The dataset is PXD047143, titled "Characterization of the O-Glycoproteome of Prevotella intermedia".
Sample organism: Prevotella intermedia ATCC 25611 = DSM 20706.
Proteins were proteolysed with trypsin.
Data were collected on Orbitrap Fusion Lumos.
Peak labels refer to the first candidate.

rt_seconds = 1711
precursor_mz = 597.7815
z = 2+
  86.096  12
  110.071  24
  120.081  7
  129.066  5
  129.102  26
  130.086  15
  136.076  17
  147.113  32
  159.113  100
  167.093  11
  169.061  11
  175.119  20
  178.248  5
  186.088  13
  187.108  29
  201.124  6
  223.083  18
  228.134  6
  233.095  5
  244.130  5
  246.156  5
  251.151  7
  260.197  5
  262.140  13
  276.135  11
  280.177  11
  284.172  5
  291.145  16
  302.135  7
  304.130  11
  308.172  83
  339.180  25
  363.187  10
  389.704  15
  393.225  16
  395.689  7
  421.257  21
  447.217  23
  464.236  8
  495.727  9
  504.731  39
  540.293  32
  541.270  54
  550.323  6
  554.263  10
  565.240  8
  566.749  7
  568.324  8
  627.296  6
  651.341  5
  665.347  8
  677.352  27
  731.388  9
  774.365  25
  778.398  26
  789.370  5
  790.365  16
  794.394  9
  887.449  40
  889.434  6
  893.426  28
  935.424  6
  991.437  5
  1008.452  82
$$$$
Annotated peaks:
175.12 y1
246.16 y2
393.23 y3
540.29 y4
677.35 y5
339.18 y5(2+)
778.40 y6
389.70 y6(2+)
893.43 y7
447.22 y7(2+)
1008.45 y8
504.73 y8(2+)
554.26 y9(2+)
187.11 b2
302.14 b3
495.73 y8-H2O(2+)
159.11 a2
110.07 Imm-H
120.08 Imm-F
Interpretation: SVDN(deam)THFFAR
Estimated confidence: very high, 99%
Modifications: deamidation on N4
Formula: C53H75N15O17
Calculated mass: 1193.5465 Da